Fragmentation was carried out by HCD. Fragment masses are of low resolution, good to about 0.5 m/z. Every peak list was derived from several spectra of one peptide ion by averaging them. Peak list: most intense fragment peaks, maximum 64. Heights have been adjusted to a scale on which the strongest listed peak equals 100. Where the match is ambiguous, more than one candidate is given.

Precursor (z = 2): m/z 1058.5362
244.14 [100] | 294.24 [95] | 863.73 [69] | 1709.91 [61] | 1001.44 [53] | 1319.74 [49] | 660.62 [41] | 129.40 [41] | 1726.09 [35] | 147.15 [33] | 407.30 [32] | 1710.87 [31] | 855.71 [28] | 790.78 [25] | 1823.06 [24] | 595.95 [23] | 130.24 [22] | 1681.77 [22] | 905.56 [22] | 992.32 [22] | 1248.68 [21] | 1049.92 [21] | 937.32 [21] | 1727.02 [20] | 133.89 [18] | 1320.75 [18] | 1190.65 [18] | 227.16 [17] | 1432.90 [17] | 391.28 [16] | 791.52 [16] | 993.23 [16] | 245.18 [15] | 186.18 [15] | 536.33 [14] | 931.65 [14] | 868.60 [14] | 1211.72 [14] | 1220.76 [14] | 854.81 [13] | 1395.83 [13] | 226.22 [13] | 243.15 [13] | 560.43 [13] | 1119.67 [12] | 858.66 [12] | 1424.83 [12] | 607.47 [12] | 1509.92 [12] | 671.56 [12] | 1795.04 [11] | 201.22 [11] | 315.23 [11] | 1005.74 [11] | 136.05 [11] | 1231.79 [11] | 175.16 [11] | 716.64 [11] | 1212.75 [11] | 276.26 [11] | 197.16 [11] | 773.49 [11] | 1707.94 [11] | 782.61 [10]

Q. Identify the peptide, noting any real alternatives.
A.
  DQFPGFGRPFVFNAEIFK	99%

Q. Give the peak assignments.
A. 244.14 is b2; 294.24 is y2; 863.73 is y15++; 1709.91 is b15; 1001.44 is y17++; 1726.09 is y15; 147.15 is y1; 407.30 is y3; 1710.87 is b15 M+1; 855.71 is b15++; 1823.06 is b16; 905.56 is b8; 1248.68 is b11; 1049.92 is parent-H2O++; 937.32 is y16++; 1727.02 is y15 M+1; 227.16 is b2-NH3; 391.28 is b3; 536.33 is y4; 868.60 is y7; 1211.72 is y10; 1395.83 is b12; 226.22 is b2-H2O; 1424.83 is y12; 607.47 is y5; 1509.92 is b13; 1212.75 is y10 M+1; 276.26 is y2-H2O; 1707.94 is y15-H2O

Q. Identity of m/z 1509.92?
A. The peak at m/z 1509.92 is b13: the first 13 residues (DQFPGFGRPFVFN), charge 1+.